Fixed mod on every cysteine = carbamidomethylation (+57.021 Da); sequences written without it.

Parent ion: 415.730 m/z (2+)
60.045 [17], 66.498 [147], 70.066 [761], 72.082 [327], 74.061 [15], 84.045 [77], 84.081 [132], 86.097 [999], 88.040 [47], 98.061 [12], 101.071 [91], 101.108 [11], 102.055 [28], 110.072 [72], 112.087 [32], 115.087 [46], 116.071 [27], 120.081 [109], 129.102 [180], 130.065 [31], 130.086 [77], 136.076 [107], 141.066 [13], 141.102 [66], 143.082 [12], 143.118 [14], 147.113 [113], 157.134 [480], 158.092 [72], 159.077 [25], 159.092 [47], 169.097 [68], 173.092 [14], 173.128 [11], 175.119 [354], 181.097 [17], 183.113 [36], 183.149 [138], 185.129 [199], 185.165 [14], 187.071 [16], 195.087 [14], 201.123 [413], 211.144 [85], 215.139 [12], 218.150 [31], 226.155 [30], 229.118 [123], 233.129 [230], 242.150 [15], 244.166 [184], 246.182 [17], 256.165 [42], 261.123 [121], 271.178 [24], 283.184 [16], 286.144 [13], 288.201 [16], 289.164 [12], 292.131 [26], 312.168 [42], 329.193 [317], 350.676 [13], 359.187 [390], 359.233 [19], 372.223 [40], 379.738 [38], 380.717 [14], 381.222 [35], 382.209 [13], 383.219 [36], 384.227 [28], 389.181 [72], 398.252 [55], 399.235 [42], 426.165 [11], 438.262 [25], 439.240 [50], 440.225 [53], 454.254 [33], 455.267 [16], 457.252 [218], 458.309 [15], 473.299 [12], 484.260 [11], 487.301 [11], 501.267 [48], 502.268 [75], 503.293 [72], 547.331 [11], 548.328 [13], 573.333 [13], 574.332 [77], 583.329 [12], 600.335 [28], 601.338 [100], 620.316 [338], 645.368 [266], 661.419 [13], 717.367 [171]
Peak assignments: 175.119 (y1+); 329.193 (y3+); 457.252 (y4+); 620.316 (y5+); 717.367 (y6+); 359.187 (y6++); 211.144 (b2+); 502.268 (b4+); 158.092 (y1-NH3+); 312.168 (y3-NH3+); 439.240 (y4-H2O+); 440.225 (y4-NH3+); 350.676 (y6-NH3++); 484.260 (b4-H2O+); 183.149 (a2+); 233.129 (PY-CO internal); 261.123 (PY internal); 292.131 (YQ internal); 389.181 (PYQ internal); 70.066 (immonium P); 84.045 (immonium Q-NH3); 86.097 (immonium L/I); 101.071 (immonium Q); 112.087 (immonium R-NH3); 136.076 (immonium Y)
Interpretation: LPYQPGR
Assignment confidence: 0.99
Calculated monoisotopic mass: 829.4446 Da
Bonds covered: 5 of 6
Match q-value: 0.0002
Taxon: Myxococcus xanthus
Measured neutral mass: 829.445 Da

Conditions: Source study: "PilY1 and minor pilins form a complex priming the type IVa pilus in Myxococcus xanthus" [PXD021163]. Taxonomy: Myxococcus xanthus DK 1622. Conditions of this sample: strain: DK1622 derivative. Proteolytic enzyme: trypsin. Analysis was carried out on Q Exactive.